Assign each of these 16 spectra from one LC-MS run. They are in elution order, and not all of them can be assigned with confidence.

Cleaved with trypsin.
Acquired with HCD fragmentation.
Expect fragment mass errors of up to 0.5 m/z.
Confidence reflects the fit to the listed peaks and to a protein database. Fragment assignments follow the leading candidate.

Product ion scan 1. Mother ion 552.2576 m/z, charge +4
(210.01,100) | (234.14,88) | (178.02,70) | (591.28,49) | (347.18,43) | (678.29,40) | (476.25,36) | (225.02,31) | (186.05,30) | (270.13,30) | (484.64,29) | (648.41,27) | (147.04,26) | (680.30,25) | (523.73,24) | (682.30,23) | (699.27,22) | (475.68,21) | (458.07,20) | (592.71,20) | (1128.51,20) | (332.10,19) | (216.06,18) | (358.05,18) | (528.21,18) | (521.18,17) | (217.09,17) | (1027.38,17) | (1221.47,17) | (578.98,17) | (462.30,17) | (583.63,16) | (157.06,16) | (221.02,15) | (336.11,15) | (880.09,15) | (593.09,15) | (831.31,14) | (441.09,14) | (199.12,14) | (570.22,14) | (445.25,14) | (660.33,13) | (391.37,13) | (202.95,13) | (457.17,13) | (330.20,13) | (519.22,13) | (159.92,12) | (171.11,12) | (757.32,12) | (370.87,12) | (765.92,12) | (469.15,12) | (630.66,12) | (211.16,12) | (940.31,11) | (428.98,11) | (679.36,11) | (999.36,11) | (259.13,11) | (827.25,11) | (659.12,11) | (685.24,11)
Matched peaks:
- 147.04: y1 +K
- 234.14: y2 +S
- 347.18: y3 +L
- 476.25: y4 +E
- 591.28: y5 +D
- 678.29: y6 +S
- 186.05: b1 +(cam)-K
- 831.31: b7
- 484.64: b8++ +H
- 528.21: b9++ +S
- 592.71: b10++ +E
- 216.06: y2-H2O
- 330.20: y3-NH3
- 660.33: y6-H2O
- 1221.47: y11-NH3
- 270.13: b2-NH3
- 519.22: b9-H2O++
- 648.41: b11-H2O++
- 259.13: a2
- 679.36: y6 isotope
Potential peptides:
1) (cam)-KTSQLTDHSEETNSDELSK: 0.60
2) KTSQLTDH(cam)SEETNSDELSK: 0.05
3) K(cam)TSQLTDHSEETNSDELSK: 0.05
The peaks do not settle the modification site.

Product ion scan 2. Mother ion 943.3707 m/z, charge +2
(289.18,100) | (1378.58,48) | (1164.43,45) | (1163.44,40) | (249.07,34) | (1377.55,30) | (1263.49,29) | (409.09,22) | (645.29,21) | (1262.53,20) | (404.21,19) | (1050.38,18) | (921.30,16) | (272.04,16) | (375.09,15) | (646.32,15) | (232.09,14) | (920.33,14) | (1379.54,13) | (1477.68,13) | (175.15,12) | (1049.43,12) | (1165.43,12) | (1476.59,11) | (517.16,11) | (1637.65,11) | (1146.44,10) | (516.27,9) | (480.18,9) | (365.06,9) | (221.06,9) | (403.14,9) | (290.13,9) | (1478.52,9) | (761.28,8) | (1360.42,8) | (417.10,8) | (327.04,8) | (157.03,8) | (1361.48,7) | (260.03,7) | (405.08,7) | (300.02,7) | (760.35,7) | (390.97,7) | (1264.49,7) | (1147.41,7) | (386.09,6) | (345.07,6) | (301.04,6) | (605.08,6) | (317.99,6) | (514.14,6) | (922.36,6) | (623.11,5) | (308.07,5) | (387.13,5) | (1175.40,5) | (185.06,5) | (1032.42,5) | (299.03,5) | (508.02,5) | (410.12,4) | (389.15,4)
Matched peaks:
- 175.15: y1 +R
- 289.18: y2 +N
- 404.21: y3 +N(deam)
- 517.16: y4 +L
- 646.32: y5 +E
- 761.28: y6 +D
- 921.30: y7 +C(cam)
- 1050.38: y8 +E
- 1164.43: y9 +N
- 1263.49: y10 +V
- 1378.58: y11 +D
- 1477.68: y12 +V
- 1637.65: y13 +C(cam)
- 249.07: b2 +M(ox)T
- 409.09: b3 +C(cam)
- 623.11: b5 +VD
- 157.03: y1-H2O
- 272.04: y2-NH3
- 386.09: y3-H2O
- 1032.42: y8-H2O
- 1146.44: y9-H2O
- 1360.42: y11-H2O
- 232.09: b2-NH3
- 390.97: b3-H2O
- 605.08: b5-H2O
- 221.06: a2
- 480.18: a4
- 405.08: y3 isotope
- 410.12: b3 isotope
- 922.36: y7 isotope
- 1165.43: y9 isotope
- 1264.49: y10 isotope
- 1379.54: y11 isotope
- 1478.52: y12 isotope
Potential peptides:
1) M(ox)TC(cam)VDVNEC(cam)DELN(deam)NR: 0.85
2) M(ox)TC(cam)VDVNEC(cam)DELNN(deam)R: 0.10
The peaks do not settle the modification site.

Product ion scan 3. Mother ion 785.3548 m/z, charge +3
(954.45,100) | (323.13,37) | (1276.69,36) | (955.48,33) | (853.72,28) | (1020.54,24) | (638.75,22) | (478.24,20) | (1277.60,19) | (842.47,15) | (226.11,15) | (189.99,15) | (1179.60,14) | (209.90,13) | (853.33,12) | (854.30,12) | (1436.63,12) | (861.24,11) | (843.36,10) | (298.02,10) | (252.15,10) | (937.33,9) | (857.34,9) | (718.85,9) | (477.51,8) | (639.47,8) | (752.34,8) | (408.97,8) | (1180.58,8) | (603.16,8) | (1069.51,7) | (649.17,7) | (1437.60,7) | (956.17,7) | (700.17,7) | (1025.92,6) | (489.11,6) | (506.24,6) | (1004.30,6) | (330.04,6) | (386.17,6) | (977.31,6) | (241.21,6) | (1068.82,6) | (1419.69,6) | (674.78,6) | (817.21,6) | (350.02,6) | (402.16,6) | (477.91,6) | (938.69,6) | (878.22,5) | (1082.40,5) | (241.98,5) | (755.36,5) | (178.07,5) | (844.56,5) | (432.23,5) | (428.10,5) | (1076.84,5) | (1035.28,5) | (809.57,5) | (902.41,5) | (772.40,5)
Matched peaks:
- 428.10: y4
- 330.04: y6++ +C(cam)A
- 857.34: y8 +PT
- 954.45: y9 +P
- 478.24: y9++
- 1179.60: y11 +PK
- 1276.69: y12 +P
- 638.75: y12++
- 1436.63: y13 +C(cam)
- 718.85: y13++
- 853.72: y16++ +PAT
- 1020.54: y19++ +SSC(cam)
- 402.16: b3 +(cam)-C(cam)PS
- 489.11: b4 +S
- 649.17: b5 +C(cam)
- 817.21: b7 +PA
- 937.33: y9-NH3
- 1419.69: y13-NH3
- 298.02: b2-NH3
- 189.99: a1
- 955.48: y9 isotope
- 1180.58: y11 isotope
- 1277.60: y12 isotope
- 1437.60: y13 isotope
Potential peptides:
1) (cam)-C(cam)PSSC(cam)PATC(cam)PPKPPTC(cam)APGVR: 0.80

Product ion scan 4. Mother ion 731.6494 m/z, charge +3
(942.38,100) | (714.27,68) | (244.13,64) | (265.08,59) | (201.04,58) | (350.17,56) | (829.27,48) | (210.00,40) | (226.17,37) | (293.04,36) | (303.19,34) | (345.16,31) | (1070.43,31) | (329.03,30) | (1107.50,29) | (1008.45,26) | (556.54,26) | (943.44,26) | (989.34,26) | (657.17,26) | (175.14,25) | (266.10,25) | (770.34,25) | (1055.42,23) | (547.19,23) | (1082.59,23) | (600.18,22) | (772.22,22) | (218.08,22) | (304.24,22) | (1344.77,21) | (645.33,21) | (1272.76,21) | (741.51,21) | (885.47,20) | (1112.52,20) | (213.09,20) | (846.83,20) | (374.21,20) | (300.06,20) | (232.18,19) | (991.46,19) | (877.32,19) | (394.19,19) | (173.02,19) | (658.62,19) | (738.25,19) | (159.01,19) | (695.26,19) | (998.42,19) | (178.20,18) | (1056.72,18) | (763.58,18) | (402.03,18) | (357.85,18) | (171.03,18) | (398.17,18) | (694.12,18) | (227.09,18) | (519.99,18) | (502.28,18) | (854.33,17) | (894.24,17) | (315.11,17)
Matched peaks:
- 175.14: y1 +R
- 232.18: y2 +G
- 657.17: y5 +C(cam)AH(cam)
- 329.03: y5++
- 714.27: y6 +G
- 357.85: y6++
- 829.27: y7 +D
- 942.38: y8 +L
- 1055.42: y9 +I
- 1112.52: y10 +G
- 293.04: b2 +YE
- 350.17: b3 +G
- 645.33: b6-H2O
- 265.08: a2
- 943.44: y8 isotope
Potential peptides:
1) YEGLEAEEC(cam)GILDGC(cam)AH(cam)GR: 0.70

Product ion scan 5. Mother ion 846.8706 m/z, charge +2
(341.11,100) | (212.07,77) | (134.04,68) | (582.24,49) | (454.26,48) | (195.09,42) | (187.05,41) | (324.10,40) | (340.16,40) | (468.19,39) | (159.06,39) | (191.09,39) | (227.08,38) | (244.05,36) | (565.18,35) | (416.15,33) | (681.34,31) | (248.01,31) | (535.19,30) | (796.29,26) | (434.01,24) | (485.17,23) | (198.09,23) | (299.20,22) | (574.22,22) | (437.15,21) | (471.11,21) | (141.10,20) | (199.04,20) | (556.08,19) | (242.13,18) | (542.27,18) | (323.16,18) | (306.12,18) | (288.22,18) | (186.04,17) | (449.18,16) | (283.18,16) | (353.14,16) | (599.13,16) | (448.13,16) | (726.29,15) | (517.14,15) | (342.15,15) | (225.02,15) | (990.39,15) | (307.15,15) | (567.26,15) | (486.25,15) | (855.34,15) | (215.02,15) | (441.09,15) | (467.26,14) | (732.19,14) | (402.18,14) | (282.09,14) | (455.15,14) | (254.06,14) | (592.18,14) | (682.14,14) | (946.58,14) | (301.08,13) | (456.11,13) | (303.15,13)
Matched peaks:
- 134.04: y1 +D
- 191.09: y2 +G
- 248.01: y3 +G
- 434.01: y5 +GE
- 535.19: y6 +T
- 592.18: y7 +G
- 212.07: b2 +NP
- 341.11: b3 +E
- 454.26: b4 +L
- 582.24: b5 +Q
- 681.34: b6 +V
- 796.29: b7 +D
- 416.15: y5-H2O
- 517.14: y6-H2O
- 574.22: y7-H2O
- 195.09: b2-NH3
- 323.16: b3-H2O
- 324.10: b3-NH3
- 437.15: b4-NH3
- 565.18: b5-NH3
- 455.15: b4 isotope
Potential peptides:
1) NPELQVDFGTGTGEGGD: 0.99

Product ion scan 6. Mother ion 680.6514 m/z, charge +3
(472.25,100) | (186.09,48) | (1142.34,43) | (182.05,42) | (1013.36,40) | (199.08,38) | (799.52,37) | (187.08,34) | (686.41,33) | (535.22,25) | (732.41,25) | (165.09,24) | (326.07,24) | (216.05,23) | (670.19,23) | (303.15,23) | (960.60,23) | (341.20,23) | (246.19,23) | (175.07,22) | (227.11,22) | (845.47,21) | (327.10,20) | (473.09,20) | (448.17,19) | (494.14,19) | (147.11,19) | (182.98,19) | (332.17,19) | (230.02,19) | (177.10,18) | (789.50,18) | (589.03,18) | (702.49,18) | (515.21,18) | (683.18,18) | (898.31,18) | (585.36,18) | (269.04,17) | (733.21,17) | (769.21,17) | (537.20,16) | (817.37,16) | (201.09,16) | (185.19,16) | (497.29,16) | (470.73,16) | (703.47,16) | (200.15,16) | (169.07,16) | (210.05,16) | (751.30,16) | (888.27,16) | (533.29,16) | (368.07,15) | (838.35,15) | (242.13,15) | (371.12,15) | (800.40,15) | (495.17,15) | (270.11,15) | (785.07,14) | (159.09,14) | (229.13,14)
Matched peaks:
- 147.11: y1 +K
- 246.19: y2 +V
- 472.25: y4 +PE
- 585.36: y5 +L
- 686.41: y6 +T
- 799.52: y7 +L
- 769.21: b7
- 898.31: b8 +E
- 1013.36: b9 +D
- 1142.34: b10 +E
- 785.07: b14++
- 229.13: y2-NH3
- 177.10: b2-H2O
- 751.30: b7-H2O
- 473.09: y4 isotope
- 800.40: y7 isotope
Potential peptides:
1) HGDEQDSEDEVLTLPEVK: 0.99

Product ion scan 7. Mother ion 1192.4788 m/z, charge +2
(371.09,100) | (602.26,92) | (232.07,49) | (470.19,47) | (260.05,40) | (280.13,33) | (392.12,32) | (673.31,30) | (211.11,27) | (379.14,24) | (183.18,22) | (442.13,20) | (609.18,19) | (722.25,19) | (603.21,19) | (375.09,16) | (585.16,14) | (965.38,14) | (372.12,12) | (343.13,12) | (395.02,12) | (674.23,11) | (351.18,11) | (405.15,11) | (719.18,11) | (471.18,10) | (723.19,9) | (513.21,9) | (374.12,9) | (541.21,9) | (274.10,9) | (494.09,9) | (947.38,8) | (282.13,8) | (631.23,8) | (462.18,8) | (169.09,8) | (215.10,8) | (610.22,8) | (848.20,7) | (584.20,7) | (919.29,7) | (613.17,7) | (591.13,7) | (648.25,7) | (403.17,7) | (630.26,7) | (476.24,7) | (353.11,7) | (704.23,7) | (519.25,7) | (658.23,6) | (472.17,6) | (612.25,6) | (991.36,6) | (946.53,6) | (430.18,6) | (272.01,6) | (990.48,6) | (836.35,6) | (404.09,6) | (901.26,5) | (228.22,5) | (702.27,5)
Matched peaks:
- 232.07: y2 +VN
- 392.12: y3 +C(cam)
- 602.26: y5 +PL
- 673.31: y6 +A
- 395.02: b3 +M(ox)SC(cam)
- 494.09: b4 +V
- 609.18: b5 +D
- 722.25: b6 +I
- 836.35: b7 +N
- 965.38: b8 +E
- 215.10: y2-NH3
- 374.12: y3-H2O
- 375.09: y3-NH3
- 584.20: y5-H2O
- 585.16: y5-NH3
- 476.24: b4-H2O
- 591.13: b5-H2O
- 704.23: b6-H2O
- 947.38: b8-H2O
- 603.21: y5 isotope
- 610.22: b5 isotope
- 674.23: y6 isotope
- 723.19: b6 isotope
Potential peptides:
1) M(ox)SC(cam)VDINEC(cam)DEAEAAAPLC(cam)VN: 0.99

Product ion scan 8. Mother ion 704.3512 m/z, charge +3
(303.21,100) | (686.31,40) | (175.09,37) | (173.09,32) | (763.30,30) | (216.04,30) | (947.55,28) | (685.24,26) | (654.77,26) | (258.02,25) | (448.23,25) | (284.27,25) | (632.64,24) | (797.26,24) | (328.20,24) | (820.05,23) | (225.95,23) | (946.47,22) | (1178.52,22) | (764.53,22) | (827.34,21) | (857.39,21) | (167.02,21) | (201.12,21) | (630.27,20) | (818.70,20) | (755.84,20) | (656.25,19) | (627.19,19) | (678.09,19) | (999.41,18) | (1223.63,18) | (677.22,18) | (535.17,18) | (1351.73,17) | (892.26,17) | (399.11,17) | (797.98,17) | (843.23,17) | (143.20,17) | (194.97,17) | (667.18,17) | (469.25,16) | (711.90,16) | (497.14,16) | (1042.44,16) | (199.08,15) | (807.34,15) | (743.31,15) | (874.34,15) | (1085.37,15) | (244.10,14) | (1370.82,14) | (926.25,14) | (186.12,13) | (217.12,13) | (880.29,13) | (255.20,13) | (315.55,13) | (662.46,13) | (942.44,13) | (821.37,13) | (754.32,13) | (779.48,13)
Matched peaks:
- 284.27: y2 +HK
- 399.11: y3 +D
- 627.19: y5 +DL
- 685.24: y11++
- 754.32: y12++ +H
- 827.34: y13++ +F
- 892.26: y14++ +E
- 999.41: y16++ +SQ
- 201.12: b2 +LS
- 303.21: b5++ +QEF
- 942.44: b8 +HSL
- 686.31: b11++ +E(cam)DK
- 743.31: b12++ +L
- 857.39: b14++ +DL
- 173.09: a2
Potential peptides:
1) LSQEFHSLE(cam)DKLDLDHK: 0.15
2) LSQEFHSLED(cam)KLDLDHK: 0.15
3) LSQEFHSLEDKLD(cam)LDHK: 0.15
4) LSQEFHSLEDK(cam)LDLDHK: 0.10
The peaks do not settle the modification site.

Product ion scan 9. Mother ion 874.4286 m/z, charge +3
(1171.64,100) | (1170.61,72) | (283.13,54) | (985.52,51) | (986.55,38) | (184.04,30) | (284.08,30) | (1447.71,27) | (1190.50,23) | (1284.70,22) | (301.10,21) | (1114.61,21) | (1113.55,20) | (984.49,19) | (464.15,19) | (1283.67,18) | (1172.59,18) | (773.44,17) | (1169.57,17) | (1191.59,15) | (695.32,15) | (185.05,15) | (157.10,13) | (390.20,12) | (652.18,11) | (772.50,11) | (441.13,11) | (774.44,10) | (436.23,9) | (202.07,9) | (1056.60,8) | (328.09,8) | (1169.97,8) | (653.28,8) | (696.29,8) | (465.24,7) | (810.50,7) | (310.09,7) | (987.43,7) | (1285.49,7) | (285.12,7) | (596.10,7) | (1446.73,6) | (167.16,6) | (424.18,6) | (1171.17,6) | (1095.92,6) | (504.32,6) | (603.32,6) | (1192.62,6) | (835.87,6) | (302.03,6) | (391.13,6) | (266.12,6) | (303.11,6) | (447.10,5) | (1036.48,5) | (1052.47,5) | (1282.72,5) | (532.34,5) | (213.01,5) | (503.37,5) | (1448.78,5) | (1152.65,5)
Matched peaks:
- 532.34: y4
- 695.32: y5 +Y
- 810.50: y6 +D
- 1036.48: y8 +PE
- 1190.50: y10 +PG
- 835.87: y14++
- 1095.92: y18++
- 1169.57: y19++ +F
- 652.18: b11++
- 167.16: b2-H2O
- 266.12: b3-H2O
- 157.10: a2 or y1-H2O
- 696.29: y5 isotope
- 1191.59: y10 isotope
Potential peptides:
1) SPVFLYEDH(cam)TGKPGPEDYPLFR: 0.30

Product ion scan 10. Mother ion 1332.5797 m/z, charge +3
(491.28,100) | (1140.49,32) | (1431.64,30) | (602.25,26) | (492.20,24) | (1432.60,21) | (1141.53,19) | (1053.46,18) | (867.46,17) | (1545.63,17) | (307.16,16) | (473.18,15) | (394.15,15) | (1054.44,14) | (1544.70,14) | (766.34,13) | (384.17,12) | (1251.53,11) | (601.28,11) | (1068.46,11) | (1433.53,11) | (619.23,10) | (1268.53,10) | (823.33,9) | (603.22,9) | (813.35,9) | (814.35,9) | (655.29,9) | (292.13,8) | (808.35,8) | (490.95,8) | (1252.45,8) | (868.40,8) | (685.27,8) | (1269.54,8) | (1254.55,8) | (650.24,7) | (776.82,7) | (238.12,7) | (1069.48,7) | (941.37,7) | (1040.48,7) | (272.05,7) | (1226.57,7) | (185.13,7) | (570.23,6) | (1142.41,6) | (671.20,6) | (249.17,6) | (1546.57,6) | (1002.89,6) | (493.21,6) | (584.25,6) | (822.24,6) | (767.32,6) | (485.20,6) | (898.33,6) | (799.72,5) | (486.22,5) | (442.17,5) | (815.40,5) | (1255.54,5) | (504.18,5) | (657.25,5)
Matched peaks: no ion series assigned
Potential peptides: not identified

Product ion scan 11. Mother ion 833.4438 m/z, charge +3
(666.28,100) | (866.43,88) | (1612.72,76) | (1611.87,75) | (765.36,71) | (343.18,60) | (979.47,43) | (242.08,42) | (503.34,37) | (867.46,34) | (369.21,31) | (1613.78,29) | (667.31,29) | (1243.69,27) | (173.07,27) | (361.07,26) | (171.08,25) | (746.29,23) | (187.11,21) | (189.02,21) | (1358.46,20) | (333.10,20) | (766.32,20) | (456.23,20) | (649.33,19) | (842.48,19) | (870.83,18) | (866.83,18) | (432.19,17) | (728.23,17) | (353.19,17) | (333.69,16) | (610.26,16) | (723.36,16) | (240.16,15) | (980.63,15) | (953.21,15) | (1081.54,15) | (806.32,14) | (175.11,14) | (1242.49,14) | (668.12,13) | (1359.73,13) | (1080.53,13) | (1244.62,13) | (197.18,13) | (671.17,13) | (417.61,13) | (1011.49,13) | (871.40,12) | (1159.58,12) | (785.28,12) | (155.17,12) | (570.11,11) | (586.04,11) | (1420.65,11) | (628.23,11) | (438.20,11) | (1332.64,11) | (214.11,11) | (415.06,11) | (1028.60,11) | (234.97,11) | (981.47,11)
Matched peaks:
- 175.11: y1 +R
- 333.10: y3 +TG
- 432.19: y4 +V
- 503.34: y5 +A
- 666.28: y6 +Y
- 333.69: y6++
- 765.36: y7 +V
- 866.43: y8 +T
- 979.47: y9 +I
- 1080.53: y10 +T
- 1243.69: y11 +Y
- 1611.87: y15
- 806.32: y15++
- 870.83: y16++ +K
- 189.02: b2 +ST
- 361.07: b4 +AT
- 214.11: y2-H2O
- 649.33: y6-NH3
- 171.08: b2-H2O
- 242.08: b3-H2O
- 343.18: b4-H2O
- 456.23: b5-H2O
- 628.23: b13++ or b7-H2O
- 667.31: y6 isotope
- 766.32: y7 isotope
- 980.63: y9 isotope
- 1244.62: y11 isotope
- 1612.72: y15 isotope
Potential peptides:
1) STATIN(deam)GLKPGVDYTITVYAVTGR: 0.70

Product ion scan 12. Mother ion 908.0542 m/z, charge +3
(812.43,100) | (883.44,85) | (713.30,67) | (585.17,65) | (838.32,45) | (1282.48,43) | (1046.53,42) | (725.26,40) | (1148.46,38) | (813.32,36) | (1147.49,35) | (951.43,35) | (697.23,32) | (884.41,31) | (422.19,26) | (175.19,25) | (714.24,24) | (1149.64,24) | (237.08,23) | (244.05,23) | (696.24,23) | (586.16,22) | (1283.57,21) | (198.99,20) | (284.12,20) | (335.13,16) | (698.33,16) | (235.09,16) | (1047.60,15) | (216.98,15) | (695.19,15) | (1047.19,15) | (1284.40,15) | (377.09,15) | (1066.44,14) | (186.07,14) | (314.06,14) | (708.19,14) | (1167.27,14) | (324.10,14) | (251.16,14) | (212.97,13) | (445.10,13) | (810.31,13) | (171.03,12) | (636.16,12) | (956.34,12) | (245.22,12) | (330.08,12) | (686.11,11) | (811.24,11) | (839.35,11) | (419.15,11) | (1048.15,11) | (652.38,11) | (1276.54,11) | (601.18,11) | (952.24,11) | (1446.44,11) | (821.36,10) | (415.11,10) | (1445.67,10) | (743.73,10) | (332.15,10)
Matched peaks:
- 175.19: y1 +R
- 335.13: y2 +C(cam)
- 422.19: y3 +S
- 585.17: y4 +Y
- 713.30: y5 +Q
- 812.43: y6 +V
- 883.44: y7 +A
- 1046.53: y8 +Y
- 1147.49: y9 +T
- 1276.54: y10 +E
- 725.26: b6
- 951.43: b8 +II
- 1066.44: b9 +D
- 1282.48: b11 +TD
- 1445.67: b12 +Y
- 695.19: y5-H2O
- 696.24: y5-NH3
- 708.19: b6-NH3
- 821.36: b7-NH3
- 697.23: a6
- 810.31: a7
- 838.32: b7 or b14++
- 586.16: y4 isotope
- 714.24: y5 isotope
- 813.32: y6 isotope
- 884.41: y7 isotope
- 952.24: b8 isotope
- 1283.57: b11 isotope
Potential peptides:
1) GNDDHWIIDTDYETYAVQYSC(cam)R selected as M+1: 0.90

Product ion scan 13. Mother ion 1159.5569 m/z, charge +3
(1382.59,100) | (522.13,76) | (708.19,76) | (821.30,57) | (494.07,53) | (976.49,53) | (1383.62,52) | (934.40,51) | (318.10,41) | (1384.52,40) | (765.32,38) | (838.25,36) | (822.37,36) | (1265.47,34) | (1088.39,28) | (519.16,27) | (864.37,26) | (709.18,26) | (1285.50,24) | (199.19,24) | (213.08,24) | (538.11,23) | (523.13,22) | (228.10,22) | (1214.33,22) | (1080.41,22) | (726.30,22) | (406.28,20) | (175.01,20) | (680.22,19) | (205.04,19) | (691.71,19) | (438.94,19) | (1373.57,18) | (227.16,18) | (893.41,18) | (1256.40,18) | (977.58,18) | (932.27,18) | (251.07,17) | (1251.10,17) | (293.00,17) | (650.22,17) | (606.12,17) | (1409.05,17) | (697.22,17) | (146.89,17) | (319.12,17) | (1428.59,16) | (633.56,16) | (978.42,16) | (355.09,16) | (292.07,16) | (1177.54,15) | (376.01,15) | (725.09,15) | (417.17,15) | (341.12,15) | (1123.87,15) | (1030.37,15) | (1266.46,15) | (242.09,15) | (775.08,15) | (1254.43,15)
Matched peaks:
- 319.12: y3 +GDK
- 406.28: y4 +S
- 519.16: y5 +I
- 893.41: y8 +C(cam)DV
- 1214.33: y11 +GTY
- 1285.50: y12 +A
- 1382.59: y13 +P
- 691.71: y13++
- 205.04: b2 +GF
- 318.10: b3 +I
- 417.17: b4 +V
- 1383.62: y13 isotope
Potential peptides:
1) GFIVFNNDDSTLSATLQTGLPAGTYC(cam)DVISGDK: 0.90

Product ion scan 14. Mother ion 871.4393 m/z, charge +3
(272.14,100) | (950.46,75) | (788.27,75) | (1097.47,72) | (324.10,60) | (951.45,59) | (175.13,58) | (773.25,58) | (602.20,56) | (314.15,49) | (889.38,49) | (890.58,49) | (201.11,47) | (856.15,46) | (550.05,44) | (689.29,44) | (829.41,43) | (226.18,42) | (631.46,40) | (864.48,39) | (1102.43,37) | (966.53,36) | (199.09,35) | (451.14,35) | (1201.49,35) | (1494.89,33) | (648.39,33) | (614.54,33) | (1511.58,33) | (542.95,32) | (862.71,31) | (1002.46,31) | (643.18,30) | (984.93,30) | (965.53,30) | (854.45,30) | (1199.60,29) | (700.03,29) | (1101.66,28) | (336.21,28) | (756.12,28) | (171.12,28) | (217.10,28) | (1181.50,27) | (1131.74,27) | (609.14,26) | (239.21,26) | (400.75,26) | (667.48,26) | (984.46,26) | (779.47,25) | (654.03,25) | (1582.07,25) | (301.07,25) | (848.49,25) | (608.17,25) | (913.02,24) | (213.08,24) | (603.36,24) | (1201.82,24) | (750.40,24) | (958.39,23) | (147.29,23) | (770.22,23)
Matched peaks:
- 175.13: y1 +R
- 272.14: y2 +P
- 201.11: y3++ +E
- 950.46: y8
- 1097.47: y9 +F
- 1511.58: y13
- 756.12: y13++
- 862.71: y15++ +LV
- 913.02: y16++ +T
- 602.20: b4
- 689.29: b5 +S
- 788.27: b6 +V
- 889.38: b7 +T
- 1002.46: b8 +L
- 1101.66: b9 +V
- 1181.50: y10-NH3
- 984.46: b8-H2O
- 324.10: a2
- 603.36: b4 isotope
Potential peptides:
1) (cam)-FFLHSVTLVPTDTFSSEFVEPR: 0.40
2) FFLH(cam)SVTLVPTDTFSSEFVEPR: 0.30
The peaks do not settle the modification site.

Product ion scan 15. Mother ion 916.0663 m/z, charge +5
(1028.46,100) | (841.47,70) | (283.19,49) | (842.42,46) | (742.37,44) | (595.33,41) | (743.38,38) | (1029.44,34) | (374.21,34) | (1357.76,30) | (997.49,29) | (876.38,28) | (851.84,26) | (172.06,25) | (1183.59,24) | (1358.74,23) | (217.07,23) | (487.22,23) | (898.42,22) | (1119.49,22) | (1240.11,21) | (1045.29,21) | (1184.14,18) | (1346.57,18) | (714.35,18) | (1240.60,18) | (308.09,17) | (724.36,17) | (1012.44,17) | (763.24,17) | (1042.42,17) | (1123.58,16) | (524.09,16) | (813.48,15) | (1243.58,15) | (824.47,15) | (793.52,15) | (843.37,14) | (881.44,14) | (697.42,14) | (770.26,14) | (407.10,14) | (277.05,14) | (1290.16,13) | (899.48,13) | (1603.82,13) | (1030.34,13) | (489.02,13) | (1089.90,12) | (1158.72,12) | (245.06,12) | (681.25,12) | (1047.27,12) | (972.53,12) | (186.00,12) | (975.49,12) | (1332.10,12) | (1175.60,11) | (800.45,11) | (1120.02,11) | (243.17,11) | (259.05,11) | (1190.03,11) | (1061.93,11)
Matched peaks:
- 1028.46: y8
- 1243.58: y10 +SK
- 1357.76: y11 +N
- 1603.82: y13 +FV
- 997.49: y16++ +YQV
- 1183.59: y19++ +ENE
- 1240.11: y20++ +L
- 1346.57: y22++ +LV
- 975.49: b9
- 800.45: y6-H2O
- 1029.44: y8 isotope
- 1358.74: y11 isotope
Potential peptides:
1) VRTDAFMPGQSFELRFLVLENEYQVFVNSKPIC(cam)QFAHR selected as M+3: 0.80
2) VRTDAFMPGQSFELRFLVLEN(deam)EYQVFVNSKPIC(cam)QFAHR selected as M+2: 0.05
The 1 Da shift has two readings: isotope or deamidation.

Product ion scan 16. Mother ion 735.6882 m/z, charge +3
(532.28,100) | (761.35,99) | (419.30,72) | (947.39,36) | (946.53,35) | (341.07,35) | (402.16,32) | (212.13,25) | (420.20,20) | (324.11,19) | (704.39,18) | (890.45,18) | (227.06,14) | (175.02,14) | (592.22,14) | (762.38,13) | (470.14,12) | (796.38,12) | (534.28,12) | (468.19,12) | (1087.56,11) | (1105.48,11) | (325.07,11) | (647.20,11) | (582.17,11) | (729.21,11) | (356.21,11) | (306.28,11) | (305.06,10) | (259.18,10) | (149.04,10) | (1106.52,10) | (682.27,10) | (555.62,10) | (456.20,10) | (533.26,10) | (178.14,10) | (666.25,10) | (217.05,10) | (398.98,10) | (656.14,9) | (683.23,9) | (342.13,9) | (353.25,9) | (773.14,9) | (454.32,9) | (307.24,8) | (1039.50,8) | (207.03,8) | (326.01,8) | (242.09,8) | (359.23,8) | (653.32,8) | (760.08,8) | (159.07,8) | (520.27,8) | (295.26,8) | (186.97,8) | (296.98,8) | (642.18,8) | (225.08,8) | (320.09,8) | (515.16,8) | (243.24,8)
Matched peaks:
- 175.02: y1 +R
- 419.30: y3 +PF
- 532.28: y4 +I
- 647.20: y5 +D
- 704.39: y6 +G
- 761.35: y7 +G
- 946.53: y9 +GQ
- 212.13: b2 +NP
- 341.07: b3 +E
- 454.32: b4 +L
- 582.17: b5 +Q
- 796.38: b7 +VD
- 305.06: y2-NH3
- 402.16: y3-NH3
- 324.11: b3-NH3 or y5++
- 420.20: y3 isotope
- 533.26: y4 isotope
- 762.38: y7 isotope
Potential peptides:
1) NPELQVDFGTGTGQGGDIPFR: 0.85